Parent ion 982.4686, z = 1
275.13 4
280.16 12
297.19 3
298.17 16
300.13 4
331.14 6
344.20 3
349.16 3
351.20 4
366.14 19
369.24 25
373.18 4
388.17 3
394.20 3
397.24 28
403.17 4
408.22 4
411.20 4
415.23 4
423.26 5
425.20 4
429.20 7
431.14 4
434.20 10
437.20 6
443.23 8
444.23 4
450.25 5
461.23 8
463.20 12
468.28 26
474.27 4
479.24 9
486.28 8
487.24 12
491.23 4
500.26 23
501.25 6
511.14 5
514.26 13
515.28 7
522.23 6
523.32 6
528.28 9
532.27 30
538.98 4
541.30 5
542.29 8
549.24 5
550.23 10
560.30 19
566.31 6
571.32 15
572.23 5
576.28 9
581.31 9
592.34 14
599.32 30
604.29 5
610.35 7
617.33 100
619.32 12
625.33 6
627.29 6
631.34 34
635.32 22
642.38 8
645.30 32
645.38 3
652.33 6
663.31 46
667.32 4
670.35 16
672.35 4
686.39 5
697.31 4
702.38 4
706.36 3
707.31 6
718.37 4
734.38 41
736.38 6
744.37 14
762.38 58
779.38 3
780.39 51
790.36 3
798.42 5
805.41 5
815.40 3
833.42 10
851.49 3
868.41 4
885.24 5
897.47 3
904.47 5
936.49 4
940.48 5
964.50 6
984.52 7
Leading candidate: MAYPSLVAM (0.99)
Modifications: none
Chemical formula: C44H71N9O12S2
Mass error: -5.1 ppm
Bonds covered: 7 of 8
Source protein: Immunoglobulin-binding protein 1 (IGBP1, P78318)
Residues the ladder does not order: M1-A2
Identified fragments: {"366.14": "b3", "397.24": "internal PSLV", "461.23": "internal YPSL", "463.20": "b4", "468.28": "internal PSLVA", "522.23": "a5", "550.23": "b5", "599.32": "y6-H2O", "617.33": "y6", "635.32": "a6", "645.30": "b6-H2O", "663.31": "b6", "734.38": "a7", "744.37": "b7-H2O", "762.38": "b7", "780.39": "y7", "805.41": "a8", "815.40": "b8-H2O", "833.42": "b8"}

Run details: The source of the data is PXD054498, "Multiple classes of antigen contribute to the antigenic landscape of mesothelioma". Species of origin: Homo sapiens. Sample conditions: material: pleural effusion cells; clinical group: epithelioid malignant pleural mesothelioma; extract: HLA class I peptides (W6/32 immunoprecipitation). Protease treatment was omitted before the peptides were measured. Spectrometer: Bruker Daltonics timsTOF series.